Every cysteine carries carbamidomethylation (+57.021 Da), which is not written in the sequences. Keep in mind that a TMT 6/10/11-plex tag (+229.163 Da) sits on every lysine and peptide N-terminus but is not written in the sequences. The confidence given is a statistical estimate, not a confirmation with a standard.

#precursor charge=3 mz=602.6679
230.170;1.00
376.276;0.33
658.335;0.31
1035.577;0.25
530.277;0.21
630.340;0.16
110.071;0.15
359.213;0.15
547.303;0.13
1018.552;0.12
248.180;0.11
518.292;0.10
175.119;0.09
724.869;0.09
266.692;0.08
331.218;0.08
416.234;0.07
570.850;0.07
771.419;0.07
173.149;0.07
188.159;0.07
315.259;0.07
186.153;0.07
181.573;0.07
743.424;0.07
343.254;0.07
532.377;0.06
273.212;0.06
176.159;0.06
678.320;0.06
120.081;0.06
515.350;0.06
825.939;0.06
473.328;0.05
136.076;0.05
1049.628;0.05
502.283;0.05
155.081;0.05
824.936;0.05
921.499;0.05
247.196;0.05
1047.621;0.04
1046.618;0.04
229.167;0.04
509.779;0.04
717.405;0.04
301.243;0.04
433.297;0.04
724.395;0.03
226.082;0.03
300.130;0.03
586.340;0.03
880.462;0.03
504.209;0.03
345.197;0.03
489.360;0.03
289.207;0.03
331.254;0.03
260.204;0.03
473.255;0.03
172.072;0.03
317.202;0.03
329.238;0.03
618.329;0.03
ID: EGNQIPGFSDRK [confident]
Modifications: only the fixed ones | Formula: C73[13C]8H130N20[15N]2O24 | Monoisotopic mass: 1804.9837 Da | Precursor error: -1.0 ppm | Cleavages seen: 7 of 11 | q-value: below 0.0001 | Source protein: Rab-like protein 3 (Rabl3, Q9D4V7) | Protein's organism: Mus musculus | Measured neutral mass: 1804.982 Da | Order not fixed by the main ion series: P6-D10
Annotation: y1 (376.276), y2 (532.377), y2++ (266.692), y7 (1035.577), y7++ (518.292), y11++ (724.395), b1 (359.213), b2 (416.234), b3 (530.277), b4 (658.335), b5 (771.419), y2-NH3 (515.350), y4-NH3 (717.405), y6-NH3 (921.499), y7-NH3 (1018.552), y7-NH3++ (509.779), a1 (331.218), a3 (502.283), a4 (630.340), a5 (743.424), int PG (155.081), int GN (172.072), int GNQ (300.130), int PGFSD (504.209), Imm-F (120.081), intact tag (230.170)

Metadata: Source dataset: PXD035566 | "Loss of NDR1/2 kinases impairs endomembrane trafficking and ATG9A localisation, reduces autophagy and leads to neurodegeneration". The sample analysed here came from Mus musculus. Experimental condition: strain: C57BL/6J background; material: hippocampus; time: postnatal day 20; extract: total proteome (phospho-enrichment flow-through), high-pH reversed-phase fraction; tmt mix: 5 control and 5 Ndr1/2 double knockout hippocampi; fraction: high-pH fraction 4. Proteolysis was carried out with trypsin. Spectra were acquired by HCD fragmentation; the instrument was Orbitrap Eclipse.